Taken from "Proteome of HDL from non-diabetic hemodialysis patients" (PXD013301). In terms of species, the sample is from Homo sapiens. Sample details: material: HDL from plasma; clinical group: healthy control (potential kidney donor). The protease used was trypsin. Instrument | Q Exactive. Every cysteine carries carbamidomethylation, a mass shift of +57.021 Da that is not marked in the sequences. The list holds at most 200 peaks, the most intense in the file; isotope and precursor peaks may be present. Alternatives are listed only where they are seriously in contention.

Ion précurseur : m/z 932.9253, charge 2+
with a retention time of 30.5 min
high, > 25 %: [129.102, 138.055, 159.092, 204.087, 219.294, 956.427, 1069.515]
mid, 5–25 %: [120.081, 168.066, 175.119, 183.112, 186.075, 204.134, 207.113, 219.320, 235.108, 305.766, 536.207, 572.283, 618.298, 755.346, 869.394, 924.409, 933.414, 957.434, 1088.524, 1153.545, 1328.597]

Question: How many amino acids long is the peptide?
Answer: A total of 15 residues.

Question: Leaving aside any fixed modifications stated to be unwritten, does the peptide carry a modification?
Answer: Yes, the peptide carries oxidation on M6.

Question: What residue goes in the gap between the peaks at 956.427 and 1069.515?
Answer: Gap: 113.088 | Match: leucine or isoleucine (L/I) | Residue mass: 113.084

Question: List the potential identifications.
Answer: AYWDIM[+15.9949]ISNHQNSNR
Confidence: very strong
Other candidates: none close

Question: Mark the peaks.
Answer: 159.092: imm. W, 175.119: y1, 207.113: a2, 235.108: b2, 536.207: b4, 618.298: y5, 755.346: y6, 869.394: y7, 924.409: precursor-NH3^2, 956.427: y8, 957.434: y8 M+1, 1069.515: y9

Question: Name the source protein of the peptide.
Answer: Serum amyloid A-4 protein (SAA4, P35542), residues 38 to 52.